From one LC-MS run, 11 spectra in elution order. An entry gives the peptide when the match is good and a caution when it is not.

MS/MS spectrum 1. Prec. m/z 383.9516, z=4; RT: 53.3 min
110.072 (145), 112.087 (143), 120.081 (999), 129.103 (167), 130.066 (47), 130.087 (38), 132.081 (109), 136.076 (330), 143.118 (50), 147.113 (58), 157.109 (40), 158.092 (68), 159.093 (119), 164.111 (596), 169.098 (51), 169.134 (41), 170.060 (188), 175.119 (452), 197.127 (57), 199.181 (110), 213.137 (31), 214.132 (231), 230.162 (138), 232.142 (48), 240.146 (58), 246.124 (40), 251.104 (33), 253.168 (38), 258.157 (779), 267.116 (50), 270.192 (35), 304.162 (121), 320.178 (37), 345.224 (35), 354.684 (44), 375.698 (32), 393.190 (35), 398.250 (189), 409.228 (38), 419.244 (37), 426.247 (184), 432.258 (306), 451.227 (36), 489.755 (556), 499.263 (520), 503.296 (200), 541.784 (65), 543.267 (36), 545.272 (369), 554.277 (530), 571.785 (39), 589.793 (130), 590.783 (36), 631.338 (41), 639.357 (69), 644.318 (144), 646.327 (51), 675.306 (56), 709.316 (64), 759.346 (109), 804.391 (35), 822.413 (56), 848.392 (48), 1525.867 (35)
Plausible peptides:
1. RTPAEIREEFER [0.99]
PTMs: none
Mass error: +1.9 ppm
Backbone bonds with an ion: 8 of 11
Peak labels:
y1	175.119
y2	304.162
y3	451.227
y5	709.316
y7++	489.755
y8++	554.277
y9++	589.793
b2	258.157
b4	426.247
b9++	541.784
y1-H2O	157.109
y1-NH3	158.092
y6-NH3	848.392
y8-H2O++	545.272
b2-H2O	240.146
a2	230.162
a4	398.250
internal PA	169.098
immonium R-NH3	112.087
immonium F	120.081
Looks chimeric with: RLNDFASAVR [z=3] - b2 270.192, y3 345.224, y4 432.258, b4 499.263, y5 503.296

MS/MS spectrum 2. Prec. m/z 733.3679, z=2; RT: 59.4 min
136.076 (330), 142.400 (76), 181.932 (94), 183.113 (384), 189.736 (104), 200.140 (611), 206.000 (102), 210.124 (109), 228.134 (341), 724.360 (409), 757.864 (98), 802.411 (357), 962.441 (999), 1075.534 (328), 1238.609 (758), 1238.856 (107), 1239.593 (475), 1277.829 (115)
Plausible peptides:
1. QVYIC(cam)SNNIQAR [0.90]
PTMs: carbamidomethylation on C5
Mass error: +4.7 ppm
Backbone bonds with an ion: 4 of 11
Peak labels:
y7	802.411
y8	962.441
y9	1075.534
y10	1238.609
b2	228.134
b2-H2O	210.124
a2	200.140
p-H2O++	724.360
immonium Y	136.076

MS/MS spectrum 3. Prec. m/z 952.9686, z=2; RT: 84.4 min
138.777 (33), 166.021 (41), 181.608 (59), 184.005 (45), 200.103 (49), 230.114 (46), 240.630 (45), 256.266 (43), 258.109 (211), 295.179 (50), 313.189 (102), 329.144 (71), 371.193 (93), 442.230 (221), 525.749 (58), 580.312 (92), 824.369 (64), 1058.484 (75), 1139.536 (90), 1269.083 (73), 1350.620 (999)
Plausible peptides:
1. LAQELPDVTNEDSAFQK [0.90]
PTMs: none
Mass error: +3.3 ppm
Backbone bonds with an ion: 5 of 16
Peak labels:
y5	580.312
y7	824.369
y12	1350.620
b3	313.189
b4	442.230
b3-H2O	295.179
internal AQ	200.103
internal QE-CO	230.114
internal QE	258.109
internal AQE	329.144
internal QEL	371.193

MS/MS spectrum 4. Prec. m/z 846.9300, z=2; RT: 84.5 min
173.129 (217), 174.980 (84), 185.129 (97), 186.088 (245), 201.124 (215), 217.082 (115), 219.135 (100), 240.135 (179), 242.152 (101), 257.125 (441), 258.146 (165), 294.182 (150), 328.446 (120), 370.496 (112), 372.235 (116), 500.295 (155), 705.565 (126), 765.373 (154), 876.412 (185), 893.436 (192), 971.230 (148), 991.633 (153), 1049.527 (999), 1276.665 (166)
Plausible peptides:
1. SLSENLGVQENVEFK [0.90]
PTMs: none
Mass error: +5.2 ppm
Backbone bonds with an ion: 6 of 14
Peak labels:
y2	294.182
y6	765.373
y7	893.436
y9	1049.527
y11	1276.665
b2	201.124
y7-NH3	876.412
a2	173.129
internal SE	217.082

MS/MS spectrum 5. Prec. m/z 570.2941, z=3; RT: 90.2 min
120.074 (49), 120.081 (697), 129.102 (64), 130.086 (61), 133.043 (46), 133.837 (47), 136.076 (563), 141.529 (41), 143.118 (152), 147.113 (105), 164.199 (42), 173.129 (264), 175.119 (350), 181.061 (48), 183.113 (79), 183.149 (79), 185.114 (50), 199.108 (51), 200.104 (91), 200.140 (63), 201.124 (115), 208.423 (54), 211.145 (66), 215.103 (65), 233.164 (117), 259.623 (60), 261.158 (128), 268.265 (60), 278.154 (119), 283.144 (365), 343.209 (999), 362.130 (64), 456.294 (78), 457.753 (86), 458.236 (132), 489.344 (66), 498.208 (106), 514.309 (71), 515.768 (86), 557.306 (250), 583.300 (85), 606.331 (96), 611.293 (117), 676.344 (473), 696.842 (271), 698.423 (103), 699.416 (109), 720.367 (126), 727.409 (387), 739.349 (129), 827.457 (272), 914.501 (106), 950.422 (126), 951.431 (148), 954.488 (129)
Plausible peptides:
1. IFTVAQVDDNSIQMK [0.90]
PTMs: none
Mass error: +6.0 ppm
Backbone bonds with an ion: 6 of 14
Peak labels:
y1	147.113
y2	278.154
y5	606.331
y6	720.367
y8	950.422
b2	261.158
y1-H2O	129.102
y1-NH3	130.086
b5-H2O	514.309
a2	233.164
immonium F	120.081
y8 M+1	951.431

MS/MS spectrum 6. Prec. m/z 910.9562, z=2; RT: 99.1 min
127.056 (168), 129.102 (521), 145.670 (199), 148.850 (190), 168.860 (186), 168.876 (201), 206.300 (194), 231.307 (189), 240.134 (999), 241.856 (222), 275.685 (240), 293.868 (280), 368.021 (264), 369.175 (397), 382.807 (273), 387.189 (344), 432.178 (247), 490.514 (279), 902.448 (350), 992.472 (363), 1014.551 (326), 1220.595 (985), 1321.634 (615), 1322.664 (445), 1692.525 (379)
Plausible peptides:
1. EKEITDLC(cam)NELESLK [0.90]
PTMs: carbamidomethylation on C8
Mass error: +5.8 ppm
Backbone bonds with an ion: 4 of 14
Peak labels:
y8	992.472
y10	1220.595
y11	1321.634
b3	387.189
y1-H2O	129.102
b2-H2O	240.134
b3-H2O	369.175
p-NH3++	902.448

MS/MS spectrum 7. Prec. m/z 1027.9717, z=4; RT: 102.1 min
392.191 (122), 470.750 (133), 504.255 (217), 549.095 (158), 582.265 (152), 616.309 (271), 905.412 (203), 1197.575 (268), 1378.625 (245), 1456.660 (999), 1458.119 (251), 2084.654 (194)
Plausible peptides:
1. LHTYTPPQC(cam)VPENTGYTYALSSSYSSDALDFETEHK [0.60]
Peak labels:
y7	905.412
y12	1378.625
y26++	1456.660
b5	616.309
b10	1197.575

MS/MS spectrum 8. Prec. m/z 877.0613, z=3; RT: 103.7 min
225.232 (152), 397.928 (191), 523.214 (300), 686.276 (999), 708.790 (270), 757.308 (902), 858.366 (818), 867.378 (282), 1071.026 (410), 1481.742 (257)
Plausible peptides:
1. EDEDPYRPPTSEELLTAYGC(cam)MR [0.90]
PTMs: carbamidomethylation on C20
Mass error: +5.6 ppm
Backbone bonds with an ion: 6 of 21
Peak labels:
y4	523.214
y5	686.276
y6	757.308
y7	858.366
y18++	1071.026
b12++	708.790

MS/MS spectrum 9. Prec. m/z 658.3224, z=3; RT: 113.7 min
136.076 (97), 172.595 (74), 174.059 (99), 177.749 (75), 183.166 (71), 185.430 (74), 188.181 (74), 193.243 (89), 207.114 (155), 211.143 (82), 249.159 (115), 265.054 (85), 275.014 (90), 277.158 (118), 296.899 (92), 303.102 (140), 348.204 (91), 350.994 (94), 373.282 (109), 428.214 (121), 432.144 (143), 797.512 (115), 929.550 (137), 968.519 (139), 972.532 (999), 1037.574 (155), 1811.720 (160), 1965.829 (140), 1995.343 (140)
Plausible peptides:
1. (ac)-MEEAEGVAAAPGPASGLAFR [0.60]
Peak labels:
y10	972.532
b1	174.059
b2	303.102
b3	432.144

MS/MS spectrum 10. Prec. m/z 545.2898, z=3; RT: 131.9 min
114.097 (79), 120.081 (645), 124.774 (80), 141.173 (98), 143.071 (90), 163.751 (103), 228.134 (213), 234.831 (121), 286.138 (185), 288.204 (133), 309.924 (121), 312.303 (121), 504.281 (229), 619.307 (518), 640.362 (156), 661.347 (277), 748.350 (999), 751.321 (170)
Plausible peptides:
1. LNLVEAFVEDSELR [0.90]
PTMs: none
Mass error: +7.1 ppm
Backbone bonds with an ion: 6 of 13
Peak labels:
y2	288.204
y4	504.281
y5	619.307
y6	748.350
b2	228.134
b6	640.362
immonium F	120.081

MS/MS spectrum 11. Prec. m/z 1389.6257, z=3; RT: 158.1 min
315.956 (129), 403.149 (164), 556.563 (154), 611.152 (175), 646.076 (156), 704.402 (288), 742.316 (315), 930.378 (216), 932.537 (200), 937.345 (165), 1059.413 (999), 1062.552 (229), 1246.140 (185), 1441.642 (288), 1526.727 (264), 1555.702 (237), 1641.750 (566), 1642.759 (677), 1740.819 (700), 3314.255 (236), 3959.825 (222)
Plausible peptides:
1. SRDNGPDGMEPEGVIESNWNEIVDSFDDMNLSESLLR [0.60]
Peak labels:
y6	704.402
y9	1062.552
y13	1526.727
y14	1641.750
y15	1740.819
b7	742.316
b9	930.378
b10	1059.413
y14 M+1	1642.759

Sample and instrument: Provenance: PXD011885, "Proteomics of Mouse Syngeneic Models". Sample from Mus musculus. Experimental condition: strain: F9; tumor type: teratocarcinoma; extract: membrane-enriched fraction. Digest: trypsin. Instrument = Q Exactive; fragmentation = HCD.